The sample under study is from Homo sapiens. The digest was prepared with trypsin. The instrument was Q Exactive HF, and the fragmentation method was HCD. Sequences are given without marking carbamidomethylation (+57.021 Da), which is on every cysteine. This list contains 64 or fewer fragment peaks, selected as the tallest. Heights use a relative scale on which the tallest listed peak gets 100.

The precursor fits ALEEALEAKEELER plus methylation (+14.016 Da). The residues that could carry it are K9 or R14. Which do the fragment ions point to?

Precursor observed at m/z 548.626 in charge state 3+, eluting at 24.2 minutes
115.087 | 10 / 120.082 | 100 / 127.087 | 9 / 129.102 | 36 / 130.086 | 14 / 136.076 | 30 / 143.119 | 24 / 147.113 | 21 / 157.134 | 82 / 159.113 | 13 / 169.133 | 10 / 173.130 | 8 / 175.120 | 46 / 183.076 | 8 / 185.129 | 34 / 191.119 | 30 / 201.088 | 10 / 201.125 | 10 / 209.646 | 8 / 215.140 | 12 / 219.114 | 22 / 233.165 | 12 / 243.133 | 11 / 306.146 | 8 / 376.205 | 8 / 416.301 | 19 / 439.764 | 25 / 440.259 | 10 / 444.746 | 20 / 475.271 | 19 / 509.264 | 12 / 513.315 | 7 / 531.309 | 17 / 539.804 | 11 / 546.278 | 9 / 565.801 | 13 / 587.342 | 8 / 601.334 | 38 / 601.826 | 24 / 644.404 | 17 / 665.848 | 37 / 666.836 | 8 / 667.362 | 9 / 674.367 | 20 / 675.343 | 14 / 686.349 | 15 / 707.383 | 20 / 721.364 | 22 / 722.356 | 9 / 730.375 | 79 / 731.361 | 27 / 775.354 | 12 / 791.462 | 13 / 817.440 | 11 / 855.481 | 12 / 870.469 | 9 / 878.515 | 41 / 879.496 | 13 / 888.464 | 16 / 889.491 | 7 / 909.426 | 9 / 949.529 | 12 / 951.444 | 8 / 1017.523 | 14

Localization to K9 is in line with y_1 at 175.120, y_4 at 546.278 and y_5 at 675.343; localization to R14 is not. The answer is K9, corresponding to ALEEALEAK(me)EELER.

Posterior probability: 85%
Ions assigned:
175.12 → y_1
546.28 → y_4
675.34 → y_5
817.44 → y_6
888.46 → y_7
444.75 → y_7++
1017.52 → y_8
509.26 → y_8++
565.80 → y_9++
601.33 → y_10++
665.85 → y_11++
730.38 → y_12++
185.13 → b_2
870.47 → y_7-H2O
721.36 → y_12-H2O++
157.13 → a_2